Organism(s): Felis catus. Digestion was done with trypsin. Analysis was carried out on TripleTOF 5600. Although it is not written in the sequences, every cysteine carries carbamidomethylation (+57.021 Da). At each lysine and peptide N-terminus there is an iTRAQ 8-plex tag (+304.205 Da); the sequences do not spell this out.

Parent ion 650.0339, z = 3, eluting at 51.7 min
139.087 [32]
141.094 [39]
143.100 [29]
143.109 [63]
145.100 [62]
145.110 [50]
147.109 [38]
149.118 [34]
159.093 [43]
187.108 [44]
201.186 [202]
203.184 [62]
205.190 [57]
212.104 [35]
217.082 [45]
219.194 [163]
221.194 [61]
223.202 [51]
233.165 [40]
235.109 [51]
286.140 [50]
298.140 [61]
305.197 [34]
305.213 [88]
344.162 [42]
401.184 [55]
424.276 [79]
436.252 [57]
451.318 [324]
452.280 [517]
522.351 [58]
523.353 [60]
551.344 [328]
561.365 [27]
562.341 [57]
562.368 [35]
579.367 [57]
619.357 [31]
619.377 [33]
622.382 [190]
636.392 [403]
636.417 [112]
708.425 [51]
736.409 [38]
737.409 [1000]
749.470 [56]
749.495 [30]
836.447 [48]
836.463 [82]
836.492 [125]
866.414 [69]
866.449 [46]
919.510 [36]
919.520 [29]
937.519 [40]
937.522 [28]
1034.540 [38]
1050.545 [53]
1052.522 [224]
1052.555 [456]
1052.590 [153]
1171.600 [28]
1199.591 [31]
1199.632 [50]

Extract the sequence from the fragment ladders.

The precursor has m/z 650.0339 and charge 3+, which gives a neutral mass of 1947.080 Da.

y ladder as read from the C-terminus, with water plus a proton (19.018) as the base:
y1 451.318: +432.300 = K(+304.21)
y2 579.367: +128.049 = Q
y3 636.392: +57.025 = G
y4 749.495: +113.103 = L/I
Last y ion to MH+: 1198.59 = an unread stretch

b ions, from the N-terminus, starting at a proton (1.007):
b1 452.280: +451.273 = F with the terminal +304.21
b2 551.344: +99.064 = V
b3 622.382: +71.038 = A
b4 737.409: +115.027 = D
b5 836.492: +99.083 = V
b6 937.522: +101.030 = T
b7 1052.555: +115.033 = D
b8 1199.632: +147.077 = F

The sequence assigned to this spectrum is FVADVTDFLGQK, and its computed mass is 1947.093 Da. The mass differences alone cannot distinguish L from I.

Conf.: 99%
Assignments:
217.08 internal TD
286.14 internal VAD
305.21 cleaved tag
451.32 y(1)+
452.28 b(1)+
523.35 a(2)+
551.34 b(2)+
561.37 y(2)-H2O+
562.34 y(2)-NH3+
579.37 y(2)+
619.38 y(3)-NH3+
622.38 b(3)+
636.39 y(3)+
737.41 b(4)+
749.50 y(4)+
836.49 b(5)+
919.52 b(6)-H2O+
937.52 b(6)+
1034.54 b(7)-H2O+
1052.56 b(7)+
1199.63 b(8)+